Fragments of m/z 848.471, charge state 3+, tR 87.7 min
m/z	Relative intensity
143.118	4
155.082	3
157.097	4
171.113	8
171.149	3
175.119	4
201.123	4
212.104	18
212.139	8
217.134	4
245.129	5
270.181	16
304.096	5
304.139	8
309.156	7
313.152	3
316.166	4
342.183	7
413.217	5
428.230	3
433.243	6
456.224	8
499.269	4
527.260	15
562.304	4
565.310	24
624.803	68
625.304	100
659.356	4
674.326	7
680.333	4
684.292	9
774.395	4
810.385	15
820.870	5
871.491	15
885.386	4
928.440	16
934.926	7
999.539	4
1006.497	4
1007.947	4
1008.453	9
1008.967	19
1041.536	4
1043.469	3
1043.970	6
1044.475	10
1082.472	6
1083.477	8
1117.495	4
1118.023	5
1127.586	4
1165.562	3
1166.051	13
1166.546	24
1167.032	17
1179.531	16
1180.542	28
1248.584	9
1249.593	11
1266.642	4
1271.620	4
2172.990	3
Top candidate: GIVYIFNGRPTGLNAVPSQILEGK
Probability: 60%
Peak assignments:
mz,ion
143.12,a2
171.11,b2
270.18,b3
433.24,b4
871.49,y8
999.54,y19 2+
Probably co-isolated: GGPPFAFVEFEDPRDAEDAVYGR, 3+, precursor 847.73. Ions: y1 175.12, b3 212.10, b4 309.16, b5 456.22, b6 527.26, y5 565.31, b7 674.33, y6 680.33

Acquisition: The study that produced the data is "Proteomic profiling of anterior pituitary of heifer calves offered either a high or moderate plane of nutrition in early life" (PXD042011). Species: Bos taurus. Peptides were generated by digestion with trypsin. Which instrument and fragmentation? Q Exactive HF and HCD.